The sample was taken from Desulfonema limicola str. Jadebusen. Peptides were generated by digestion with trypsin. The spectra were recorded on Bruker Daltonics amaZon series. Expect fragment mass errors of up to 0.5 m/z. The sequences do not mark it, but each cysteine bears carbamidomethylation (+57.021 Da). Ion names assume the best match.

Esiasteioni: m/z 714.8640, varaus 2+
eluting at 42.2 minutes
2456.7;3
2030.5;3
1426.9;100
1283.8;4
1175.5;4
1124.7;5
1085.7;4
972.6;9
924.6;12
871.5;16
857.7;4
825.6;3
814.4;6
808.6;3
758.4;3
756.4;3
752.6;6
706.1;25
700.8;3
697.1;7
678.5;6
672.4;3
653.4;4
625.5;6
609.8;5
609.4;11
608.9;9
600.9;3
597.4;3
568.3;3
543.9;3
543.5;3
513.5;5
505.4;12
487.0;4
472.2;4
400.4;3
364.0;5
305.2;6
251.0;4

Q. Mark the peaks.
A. 305.2 is y3+ +SAK; 505.4 is y5+ +AE; 814.4 is y8+ +HGD; 871.5 is y9+ +G; 972.6 is y10+ +T; 487.0 is y10++; 1085.7 is y11+ +L; 543.5 is y11++; 608.9 is y12++ +M; 752.6 is b7+; 924.6 is b9+ +GD; 1124.7 is b11+ +AE; 597.4 is b6-H2O+; 706.1 is p-H2O++

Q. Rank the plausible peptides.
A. VIMLTGHGDAESAK
Certainty: almost certain

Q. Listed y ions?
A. y3, y5, y8, y9, y10, y11 and y12.

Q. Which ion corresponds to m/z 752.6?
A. m/z 752.6 is due to b7+, that is, the first 7 residues (VIMLTGH), charge 1+.

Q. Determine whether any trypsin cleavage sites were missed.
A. None present.